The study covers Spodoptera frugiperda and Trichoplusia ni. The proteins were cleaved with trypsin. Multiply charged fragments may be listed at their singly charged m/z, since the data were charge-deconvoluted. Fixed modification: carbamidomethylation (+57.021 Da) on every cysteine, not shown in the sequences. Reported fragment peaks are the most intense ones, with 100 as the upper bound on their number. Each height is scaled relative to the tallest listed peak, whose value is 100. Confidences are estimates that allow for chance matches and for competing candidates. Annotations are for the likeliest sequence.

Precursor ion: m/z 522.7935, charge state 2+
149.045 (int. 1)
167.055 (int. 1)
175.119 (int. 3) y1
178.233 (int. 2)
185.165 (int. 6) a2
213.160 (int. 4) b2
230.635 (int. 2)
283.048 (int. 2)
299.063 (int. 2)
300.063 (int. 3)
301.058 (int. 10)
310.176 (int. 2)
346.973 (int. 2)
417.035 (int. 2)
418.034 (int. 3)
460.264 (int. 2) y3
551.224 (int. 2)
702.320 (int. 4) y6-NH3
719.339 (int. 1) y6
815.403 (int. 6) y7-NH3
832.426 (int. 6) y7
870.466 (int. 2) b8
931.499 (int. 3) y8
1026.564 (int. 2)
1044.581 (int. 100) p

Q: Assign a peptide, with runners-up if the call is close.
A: LVLSGDRER (prob. 0.99)

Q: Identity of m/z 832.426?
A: That's y7 at m/z 832.426, in other words the last 7 residues (LSGDRER), charge 1+.

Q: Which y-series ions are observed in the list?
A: y1, y3, y6, y7 and y8.

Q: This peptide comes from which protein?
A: Enhancer of yellow 2 transcription factor (LOC113506967, A0A7E5WZJ0, Trichoplusia ni), residues 12 to 20.